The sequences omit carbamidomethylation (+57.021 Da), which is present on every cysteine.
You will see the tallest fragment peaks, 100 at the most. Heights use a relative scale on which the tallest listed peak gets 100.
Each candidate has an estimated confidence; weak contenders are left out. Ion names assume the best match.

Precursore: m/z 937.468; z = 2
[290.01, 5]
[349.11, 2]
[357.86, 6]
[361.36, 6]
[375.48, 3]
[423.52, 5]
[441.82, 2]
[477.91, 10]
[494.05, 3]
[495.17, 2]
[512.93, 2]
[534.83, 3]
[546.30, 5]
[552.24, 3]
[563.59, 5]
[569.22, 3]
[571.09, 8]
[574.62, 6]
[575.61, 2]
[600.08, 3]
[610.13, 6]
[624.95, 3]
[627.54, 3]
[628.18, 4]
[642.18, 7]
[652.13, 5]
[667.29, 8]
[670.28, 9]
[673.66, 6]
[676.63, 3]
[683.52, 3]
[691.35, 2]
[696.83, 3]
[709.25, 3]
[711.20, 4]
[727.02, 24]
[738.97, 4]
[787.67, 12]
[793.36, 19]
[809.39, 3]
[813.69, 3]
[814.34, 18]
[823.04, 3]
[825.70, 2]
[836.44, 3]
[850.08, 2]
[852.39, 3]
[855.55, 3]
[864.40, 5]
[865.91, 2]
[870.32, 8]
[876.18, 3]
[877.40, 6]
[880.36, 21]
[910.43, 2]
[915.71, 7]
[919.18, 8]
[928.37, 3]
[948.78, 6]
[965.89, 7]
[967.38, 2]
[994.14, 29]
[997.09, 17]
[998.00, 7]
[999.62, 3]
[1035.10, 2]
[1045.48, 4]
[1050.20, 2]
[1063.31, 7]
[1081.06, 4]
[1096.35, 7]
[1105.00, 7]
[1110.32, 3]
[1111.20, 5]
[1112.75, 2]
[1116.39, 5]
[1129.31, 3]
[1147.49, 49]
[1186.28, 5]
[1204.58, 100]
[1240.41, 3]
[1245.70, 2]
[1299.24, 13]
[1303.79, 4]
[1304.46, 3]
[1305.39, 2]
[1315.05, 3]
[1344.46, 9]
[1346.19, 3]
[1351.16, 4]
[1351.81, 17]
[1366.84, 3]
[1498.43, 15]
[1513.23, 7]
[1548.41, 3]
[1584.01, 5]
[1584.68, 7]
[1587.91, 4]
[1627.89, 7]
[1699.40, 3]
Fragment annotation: [(290.01, "y2 +DR"), (793.36, "y7"), (880.36, "y8 +S"), (1147.49, "y11 +PGL"), (1204.58, "y12 +G"), (1351.81, "y13 +F"), (1498.43, "y14 +F"), (814.34, "y15 2+ +E"), (670.28, "b5"), (727.02, "b6 +G"), (994.14, "b9 +PGL"), (1299.24, "b12 +SSM"), (1584.68, "b15 +TLA"), (652.13, "b5-H2O"), (709.25, "b6-H2O"), (642.18, "a5")]
Peptide candidates:
- FVEFFGPGLSSMTLADR: 0.99
Explained intensity: 48%
Bond coverage: 9 of 16
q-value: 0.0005
Protein: Aconitate hydratase (C8U37_101223, A0A2T5IRD3)
Residues: 285-301
Taxon: Trichococcus patagoniensis
Measured neutral mass: 1872.921 Da

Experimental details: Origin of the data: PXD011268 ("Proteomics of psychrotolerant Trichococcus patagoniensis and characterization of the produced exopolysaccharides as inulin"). Biological source: Trichococcus patagoniensis. Sample conditions: strain: DSM 18806T; material: cells; treatment: growth at 30 °C; extract: French press lysate, in-gel tryptic digest; fraction: gel slice a. Proteolysis was carried out with trypsin. For these measurements the instrument was LTQ Orbitrap and fragmentation was done by CID. Low-resolution MS/MS; allow 0.5 m/z on fragment masses.